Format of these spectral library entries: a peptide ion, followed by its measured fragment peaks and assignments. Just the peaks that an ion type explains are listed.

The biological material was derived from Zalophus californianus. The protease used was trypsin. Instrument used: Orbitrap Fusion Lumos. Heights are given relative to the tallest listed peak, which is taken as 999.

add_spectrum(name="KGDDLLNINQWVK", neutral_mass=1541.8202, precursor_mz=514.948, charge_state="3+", mzs=np.array([129.103, 130.087, 147.113, 159.092, 200.141, 228.136, 243.110, 246.183, 288.084, 301.152, 356.195, 398.170, 401.171, 416.180, 429.191, 432.263, 483.256, 501.270, 511.252, 528.262, 529.265, 543.298, 560.323, 614.354, 624.336, 642.349, 657.337, 674.366, 739.366, 756.392, 787.450, 869.472, 884.466, 901.493]), intensities=np.array([149, 172, 281, 393, 136, 135, 273, 145, 80, 179, 73, 248, 78, 362, 215, 225, 54, 163, 217, 63, 999, 148, 149, 103, 85, 408, 146, 613, 254, 360, 214, 58, 111, 250]), ion=["y(1)-18", "y(1)-17", "y(1)", "Imm-W", "internal-LN-28", "internal-LN", "internal-NQ", "y(2)", "internal-GDD", "b(3)", "internal-INQ", "b(4)-18", "internal-GDDL", "b(4)", "internal-NQW", "y(3)", "b(9)-18^2", "a(5)", "b(5)-18", "internal-NQWV", "b(5)", "y(4)-17", "y(4)", "a(6)", "b(6)-18", "b(6)", "y(5)-17", "y(5)", "b(7)-17", "b(7)", "y(6)", "b(8)", "y(7)-17", "y(7)"])
ID confidence: firm

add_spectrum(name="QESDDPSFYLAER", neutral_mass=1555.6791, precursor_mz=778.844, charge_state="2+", mzs=np.array([101.071, 120.081, 136.076, 157.098, 167.082, 175.120, 185.093, 203.067, 213.088, 230.115, 240.099, 241.083, 258.110, 282.110, 283.144, 287.137, 300.084, 300.122, 304.164, 311.141, 314.152, 318.095, 327.131, 328.116, 332.162, 358.174, 375.201, 442.159, 443.147, 471.257, 488.285, 491.756, 495.227, 557.187, 608.312, 651.349, 679.347, 769.844, 798.417, 885.450, 964.491, 965.481, 982.503, 1097.527, 1212.559, 1299.588, 1428.625]), intensities=np.array([31, 25, 40, 25, 48, 153, 50, 54, 73, 105, 93, 106, 58, 18, 17, 15, 38, 17, 47, 14, 32, 77, 38, 42, 39, 25, 109, 101, 30, 17, 98, 26, 33, 170, 17, 173, 14, 39, 133, 155, 48, 49, 999, 88, 39, 131, 16]), ion=["a(1)", "Imm-F", "Imm-Y", "internal-PS-28", "internal-PS-18", "y(1)", "internal-PS", "internal-SD", "internal-DP", "a(2)", "b(2)-18", "b(2)-17", "b(2)", "internal-DPS-18", "internal-FY-28", "y(2)-17", "internal-SDD-18", "internal-DPS", "y(2)", "internal-FY", "internal-PSF-18", "internal-SDD", "b(3)-18", "b(3)-17", "internal-PSF", "y(3)-17", "y(3)", "b(4)-18", "b(4)-17", "y(4)-17", "y(4)", "y(8)^2", "internal-PSFY", "b(5)-18", "internal-PSFYL", "y(5)", "internal-PSFYLA", "prec-18^2", "y(6)", "y(7)", "y(8)-18", "y(8)-17", "y(8)", "y(9)", "y(10)", "y(11)", "y(12)"])
ID confidence: firm

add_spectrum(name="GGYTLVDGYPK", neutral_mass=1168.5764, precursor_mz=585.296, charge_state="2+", mzs=np.array([129.103, 130.087, 136.076, 147.113, 187.145, 193.098, 197.129, 215.140, 221.093, 226.156, 237.124, 244.167, 247.109, 265.120, 278.115, 336.121, 361.153, 379.164, 407.232, 446.238, 447.230, 464.252, 474.237, 579.280, 660.337, 678.348, 791.432, 892.478]), intensities=np.array([195, 30, 999, 109, 252, 35, 42, 115, 37, 122, 61, 695, 68, 69, 102, 57, 167, 99, 49, 81, 37, 196, 69, 411, 39, 413, 172, 169]), ion=["y(1)-18", "y(1)-17", "Imm-Y", "y(1)", "internal-TL-28", "internal-GY-28", "internal-TL-18", "internal-TL", "internal-GY", "y(2)-18", "internal-YT-28", "y(2)", "internal-YT-18", "internal-YT", "b(3)", "internal-DGY", "b(4)-18", "b(4)", "y(3)", "y(4)-18", "y(4)-17", "y(4)", "b(5)-18", "y(5)", "y(6)-18", "y(6)", "y(7)", "y(8)"])
ID confidence: firm